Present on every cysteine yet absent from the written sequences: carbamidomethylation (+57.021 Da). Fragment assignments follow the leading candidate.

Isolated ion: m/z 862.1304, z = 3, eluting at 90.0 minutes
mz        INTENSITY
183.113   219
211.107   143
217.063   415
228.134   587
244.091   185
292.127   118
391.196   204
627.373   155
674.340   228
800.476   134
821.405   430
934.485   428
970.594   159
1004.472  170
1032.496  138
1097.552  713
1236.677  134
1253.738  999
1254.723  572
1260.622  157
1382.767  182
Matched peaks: 800.476 -> y6, 970.594 -> y8, 1253.738 -> y11, 627.373 -> y11^2+, 1382.767 -> y12, 228.134 -> b2, 391.196 -> b3, 211.107 -> b2-17
Sequences that fit:
* LNYQVDDQLLEPSVVAHQFLKK | 90%
Molecular formula: C118H186N30O35
Calculated monoisotopic mass: 2583.3697 Da
Share of listed intensity explained: 40%
Bonds covered: 6 of 21
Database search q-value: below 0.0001
From protein: Osmoprotectant ABC transporter substrate-binding protein (IGS65_007395, A0AAX1K1X3)
Location: 281-302
Residues the ladder does not order: L1-N2, Q4-L10, P12-V14, V15-A16, H17-K22

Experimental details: This sample is of Streptococcus mutans serotype C origin. Sample details: material: cytoplasmic membrane; medium: Terleckyj defined medium; genotype: srtA deletion. Proteolytic enzyme: trypsin. The spectra were recorded on Q Exactive HF.